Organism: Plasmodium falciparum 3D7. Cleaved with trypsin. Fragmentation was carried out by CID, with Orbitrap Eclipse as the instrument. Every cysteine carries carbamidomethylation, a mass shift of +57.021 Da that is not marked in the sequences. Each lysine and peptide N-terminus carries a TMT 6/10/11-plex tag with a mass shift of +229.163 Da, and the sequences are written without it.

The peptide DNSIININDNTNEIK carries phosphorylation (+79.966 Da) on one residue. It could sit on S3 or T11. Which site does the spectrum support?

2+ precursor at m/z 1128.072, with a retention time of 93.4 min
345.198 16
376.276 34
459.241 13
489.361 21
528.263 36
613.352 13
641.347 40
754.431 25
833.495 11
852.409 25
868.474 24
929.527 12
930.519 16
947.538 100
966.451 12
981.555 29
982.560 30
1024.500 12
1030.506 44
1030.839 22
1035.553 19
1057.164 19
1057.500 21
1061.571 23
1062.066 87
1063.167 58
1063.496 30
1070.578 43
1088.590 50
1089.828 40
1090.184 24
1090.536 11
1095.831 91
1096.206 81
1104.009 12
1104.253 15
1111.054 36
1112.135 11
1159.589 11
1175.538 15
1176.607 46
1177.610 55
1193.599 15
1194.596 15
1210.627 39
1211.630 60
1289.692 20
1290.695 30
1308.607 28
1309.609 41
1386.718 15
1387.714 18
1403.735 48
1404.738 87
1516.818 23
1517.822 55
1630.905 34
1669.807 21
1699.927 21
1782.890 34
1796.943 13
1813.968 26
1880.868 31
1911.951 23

The modification is placed on S3, which gives DNS(+79.97)IININDNTNEIK. The assignment to S3 agrees with y6 at 947.538, y8 at 1176.607 and y10 at 1403.735, while the assignment to T11 does not.

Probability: 0.99
Annotation: 345.198 is b1 | 376.276 is y1 | 459.241 is b2 | 489.361 is y2 | 528.263 is b3-H3PO4 | 641.347 is b4-H3PO4 | 754.431 is b5-H3PO4 | 833.495 is y5 | 852.409 is b5 | 868.474 is b6-H3PO4 | 929.527 is y6-H2O | 930.519 is y6-NH3 | 947.538 is y6 | 966.451 is b6 | 981.555 is b7-H3PO4 | 982.560 is b7-H3PO4 M+1 | 1159.589 is y8-NH3 | 1176.607 is y8 | 1177.610 is y8 M+1 | 1210.627 is b9-H3PO4 | 1289.692 is y9 | 1290.695 is y9 M+1 | 1308.607 is b9 | 1309.609 is b9 M+1 | 1386.718 is y10-NH3 | 1387.714 is y10-NH3 M+1 | 1403.735 is y10 | 1516.818 is y11